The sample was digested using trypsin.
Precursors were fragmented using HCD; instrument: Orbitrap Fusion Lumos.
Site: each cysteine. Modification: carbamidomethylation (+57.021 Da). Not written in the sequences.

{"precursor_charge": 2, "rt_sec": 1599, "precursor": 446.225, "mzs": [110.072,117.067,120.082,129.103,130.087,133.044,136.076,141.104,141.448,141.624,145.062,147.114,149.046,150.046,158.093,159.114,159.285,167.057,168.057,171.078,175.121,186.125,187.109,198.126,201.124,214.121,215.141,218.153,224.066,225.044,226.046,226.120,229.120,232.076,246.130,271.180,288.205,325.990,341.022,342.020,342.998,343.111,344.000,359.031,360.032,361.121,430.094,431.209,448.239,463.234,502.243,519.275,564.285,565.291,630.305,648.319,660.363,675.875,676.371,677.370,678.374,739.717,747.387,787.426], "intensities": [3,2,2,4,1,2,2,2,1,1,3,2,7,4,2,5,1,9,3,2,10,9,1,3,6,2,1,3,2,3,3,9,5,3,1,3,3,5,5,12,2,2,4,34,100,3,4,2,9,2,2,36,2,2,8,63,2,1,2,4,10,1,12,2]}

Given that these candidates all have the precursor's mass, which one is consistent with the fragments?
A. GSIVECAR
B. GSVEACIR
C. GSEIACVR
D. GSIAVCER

Answer: B

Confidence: 99%
Fragment annotation: {"117.07": "a2", "133.04": "imm. C(cam)", "145.06": "b2", "158.09": "y1-NH3", "175.12": "y1", "226.12": "b3-H2O", "271.18": "y2-NH3", "288.21": "y2", "343.11": "internal EAC-H2O", "361.12": "internal EAC", "431.21": "y3-NH3", "448.24": "y3", "502.24": "y4-NH3", "519.28": "y4", "630.31": "y5-H2O", "648.32": "y5", "747.39": "y6"}